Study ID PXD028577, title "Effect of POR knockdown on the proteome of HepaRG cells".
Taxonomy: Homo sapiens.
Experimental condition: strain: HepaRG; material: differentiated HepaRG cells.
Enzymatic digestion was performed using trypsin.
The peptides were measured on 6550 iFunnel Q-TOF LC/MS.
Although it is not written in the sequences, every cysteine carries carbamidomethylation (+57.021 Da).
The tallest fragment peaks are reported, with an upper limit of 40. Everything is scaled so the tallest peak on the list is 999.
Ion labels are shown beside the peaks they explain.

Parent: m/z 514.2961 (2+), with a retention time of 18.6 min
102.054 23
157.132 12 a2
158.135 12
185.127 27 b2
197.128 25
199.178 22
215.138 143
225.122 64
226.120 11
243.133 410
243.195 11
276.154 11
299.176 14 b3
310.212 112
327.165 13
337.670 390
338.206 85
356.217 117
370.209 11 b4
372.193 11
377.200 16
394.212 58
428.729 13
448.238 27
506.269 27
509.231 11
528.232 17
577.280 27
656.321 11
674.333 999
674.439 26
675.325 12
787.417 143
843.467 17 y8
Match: ALNAVNLANK (0.90)
Mods: none
Formula: C44H78N14O14
Matched intensity: 3%
Cleavages seen: 3 of 9
Source protein: Testis-expressed protein 11 (TEX11, Q8IYF3)
Location: 287-296
Organism: Homo sapiens
Apparently also in the isolation window: ELIPEATEK, charge 2, m/z 515.28; its peaks: b2 243.133, y2 276.154, b3 356.217, y3 377.200, y4 448.238, y5 577.280, y6 674.333, y7 787.417